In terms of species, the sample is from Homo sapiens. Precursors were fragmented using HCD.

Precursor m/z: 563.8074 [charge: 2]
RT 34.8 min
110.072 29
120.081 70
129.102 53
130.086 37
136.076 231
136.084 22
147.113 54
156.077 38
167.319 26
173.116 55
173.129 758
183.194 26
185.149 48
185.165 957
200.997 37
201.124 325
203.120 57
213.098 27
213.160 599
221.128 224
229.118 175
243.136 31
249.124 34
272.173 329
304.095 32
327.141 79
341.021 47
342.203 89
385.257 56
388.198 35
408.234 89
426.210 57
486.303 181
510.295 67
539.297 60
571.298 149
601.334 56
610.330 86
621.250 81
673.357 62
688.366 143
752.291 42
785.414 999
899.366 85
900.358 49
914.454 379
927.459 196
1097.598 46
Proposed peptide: VIEPSDTLPR
ID confidence: 0.99
Formula: C49H83N13O17; Theoretical neutral mass: 1125.6030 Da; Intensity explained: 52%; Cleavages seen: 7 of 9; Observed mass: 1125.600 Da; Residues the ladder does not order: V1-I2, P9-R10
Peak annotations: {"a2": 185.165, "b2": 213.160, "internal IE": 243.136, "y2": 272.173, "b3": 342.203, "y3": 385.257, "y4": 486.303, "y5": 601.334, "y6": 688.366, "y7": 785.414, "y8": 914.454}